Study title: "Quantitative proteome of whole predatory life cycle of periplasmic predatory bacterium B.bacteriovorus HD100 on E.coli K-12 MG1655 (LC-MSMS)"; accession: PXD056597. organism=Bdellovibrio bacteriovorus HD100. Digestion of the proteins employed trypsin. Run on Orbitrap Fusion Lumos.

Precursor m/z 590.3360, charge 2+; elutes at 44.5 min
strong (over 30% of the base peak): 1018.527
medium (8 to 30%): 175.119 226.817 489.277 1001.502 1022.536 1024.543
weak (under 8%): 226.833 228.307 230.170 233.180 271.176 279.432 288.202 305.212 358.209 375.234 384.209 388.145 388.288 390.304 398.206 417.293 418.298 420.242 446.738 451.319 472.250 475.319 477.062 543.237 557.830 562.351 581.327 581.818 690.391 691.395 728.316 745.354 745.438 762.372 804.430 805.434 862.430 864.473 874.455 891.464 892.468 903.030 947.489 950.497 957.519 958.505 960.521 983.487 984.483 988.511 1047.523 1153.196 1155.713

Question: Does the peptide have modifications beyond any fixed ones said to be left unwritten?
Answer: Yes - a TMTpro tag on the N-terminus.

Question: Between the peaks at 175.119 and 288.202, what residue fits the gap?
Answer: Measured gap 113.083 versus residue mass 113.084: a match to leucine or isoleucine (L/I).

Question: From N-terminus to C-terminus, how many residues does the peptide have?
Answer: 8 residues in total.

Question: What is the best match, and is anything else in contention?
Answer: (+304.21)-LGSENSLR (confidence 0.99)

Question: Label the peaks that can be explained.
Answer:
175.12,y1
271.18,y2-NH3
288.20,y2
305.21,intact tag
358.21,y3-NH3
375.23,y3
388.15,int GSEN
390.30,a1
418.30,b1
472.25,y4-NH3
475.32,b2
489.28,y4
562.35,b3
581.33,precursor-H2O++
581.82,precursor-NH3++
691.40,b4
762.37,y7
805.43,b5
864.47,a6
874.46,b6-H2O
892.47,b6